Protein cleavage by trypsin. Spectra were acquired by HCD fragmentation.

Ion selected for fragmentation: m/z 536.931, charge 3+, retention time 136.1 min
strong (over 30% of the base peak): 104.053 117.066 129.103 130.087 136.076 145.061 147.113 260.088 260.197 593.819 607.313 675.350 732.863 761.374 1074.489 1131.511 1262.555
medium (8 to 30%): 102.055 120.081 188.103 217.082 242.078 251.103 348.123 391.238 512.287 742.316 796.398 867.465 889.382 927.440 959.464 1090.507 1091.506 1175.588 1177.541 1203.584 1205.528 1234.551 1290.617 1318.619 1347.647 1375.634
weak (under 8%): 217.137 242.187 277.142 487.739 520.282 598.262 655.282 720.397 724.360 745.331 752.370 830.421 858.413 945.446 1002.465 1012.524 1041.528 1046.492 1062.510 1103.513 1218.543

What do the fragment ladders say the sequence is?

Precursor: m/z 536.931; charge: 3+; neutral mass: 1607.771 Da.

y ladder, starting at 19.018 for water plus a proton, read from the C-terminus:
y1 147.113: +128.095 = K
y2 260.197: +113.084 = L/I
y3 391.238: +131.041 = M
y4 520.282: +129.044 = E
y5 607.313: +87.031 = S
y6 720.397: +113.084 = L/I
y7 867.465: +147.068 = F
Last y ion to whole peptide (MH+): 741.31 = a gap, not read here

The b ladder begins at 1.007 (a proton) and is read from the N-terminus:
b2 145.061: +144.054 = tentatively G + S, order unknown
b3 260.088: +115.027 = D
b? 742.316: +482.228 = a gap, not read here
b? 889.382: +147.066 = F
b? 1002.465: +113.083 = L/I
b? 1218.543: +216.078 = tentatively D + T, or E + S, order unknown
The last b ion falls 372.22 short of MH+ minus water, which corresponds to a gap, not read here

These steps get as far as (144.054 Da)D(482.228 Da)FLSEMLK, leaving the gaps open. Read L as L or I.

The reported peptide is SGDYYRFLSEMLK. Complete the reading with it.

144.054 = SG (calculated 144.053)
482.228 = YYR (calculated 482.228)
Total: 1607.765 Da calculated, 1607.771 Da from the precursor.

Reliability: near certain
Fragment assignments:
145.061	b2
117.066	a2
147.113	y1
761.374	y12++
675.350	y10++
130.087	y1-NH3
732.863	y11++
129.103	y1-H2O
136.076	imm Y
593.819	y9++
260.197	y2
260.088	b3
607.313	y5
104.053	imm M
391.238	y3
120.081	imm F
217.082	int. SE
742.316	b6
348.123	int. SEM
512.287	y8++
867.465	y7
242.078	b3-H2O
889.382	b7
102.055	imm E
598.262	int. DYYR
242.187	y2-H2O
520.282	y4
752.370	y12-H2O++
1002.465	b8
720.397	y6
1218.543	b10